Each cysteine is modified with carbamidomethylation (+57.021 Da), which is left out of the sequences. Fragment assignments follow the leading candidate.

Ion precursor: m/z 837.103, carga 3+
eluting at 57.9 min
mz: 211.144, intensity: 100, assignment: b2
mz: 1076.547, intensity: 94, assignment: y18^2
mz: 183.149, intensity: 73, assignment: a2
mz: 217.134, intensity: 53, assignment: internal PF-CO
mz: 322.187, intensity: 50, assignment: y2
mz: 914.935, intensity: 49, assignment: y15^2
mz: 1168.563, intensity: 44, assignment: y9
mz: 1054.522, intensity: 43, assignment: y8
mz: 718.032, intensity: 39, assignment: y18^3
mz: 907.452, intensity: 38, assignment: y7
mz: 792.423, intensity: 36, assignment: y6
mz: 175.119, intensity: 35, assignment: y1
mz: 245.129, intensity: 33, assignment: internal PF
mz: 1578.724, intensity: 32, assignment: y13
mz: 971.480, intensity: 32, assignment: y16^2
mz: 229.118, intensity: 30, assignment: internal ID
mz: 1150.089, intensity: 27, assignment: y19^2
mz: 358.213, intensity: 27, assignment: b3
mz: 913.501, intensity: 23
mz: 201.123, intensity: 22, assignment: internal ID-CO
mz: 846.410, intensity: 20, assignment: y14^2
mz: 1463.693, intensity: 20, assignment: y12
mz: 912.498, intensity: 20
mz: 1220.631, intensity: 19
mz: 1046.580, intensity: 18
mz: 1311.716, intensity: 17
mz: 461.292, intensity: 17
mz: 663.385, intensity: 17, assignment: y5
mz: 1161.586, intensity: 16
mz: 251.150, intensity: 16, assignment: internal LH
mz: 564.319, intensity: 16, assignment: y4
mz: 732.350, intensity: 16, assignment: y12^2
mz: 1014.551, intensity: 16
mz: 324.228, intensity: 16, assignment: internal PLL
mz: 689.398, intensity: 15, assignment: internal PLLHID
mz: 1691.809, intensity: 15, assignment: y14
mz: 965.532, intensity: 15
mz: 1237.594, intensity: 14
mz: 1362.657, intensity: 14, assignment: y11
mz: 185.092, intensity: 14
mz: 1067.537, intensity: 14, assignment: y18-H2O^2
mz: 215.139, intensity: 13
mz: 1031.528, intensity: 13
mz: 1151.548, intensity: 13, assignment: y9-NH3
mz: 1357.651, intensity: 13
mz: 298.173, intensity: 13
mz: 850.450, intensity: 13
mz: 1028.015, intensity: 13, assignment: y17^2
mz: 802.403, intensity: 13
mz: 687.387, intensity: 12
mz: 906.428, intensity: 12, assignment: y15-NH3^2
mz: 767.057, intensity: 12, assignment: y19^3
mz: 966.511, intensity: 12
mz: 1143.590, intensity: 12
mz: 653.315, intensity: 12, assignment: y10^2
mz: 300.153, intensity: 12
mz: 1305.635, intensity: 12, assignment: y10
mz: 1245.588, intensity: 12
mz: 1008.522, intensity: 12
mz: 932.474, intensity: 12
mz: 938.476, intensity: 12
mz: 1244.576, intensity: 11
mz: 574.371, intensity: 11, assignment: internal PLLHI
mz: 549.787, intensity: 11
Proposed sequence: LPFPLLHIDTGHNFDEVLEFR
Probability: 99%
Bonds covered: 18 of 20 | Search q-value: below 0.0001

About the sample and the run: In terms of species, the sample is from Frankia alni ACN14a. Conditions of this sample: strain: ACN14a. Protein digestion was performed with trypsin. Instrument for these spectra: Q Exactive.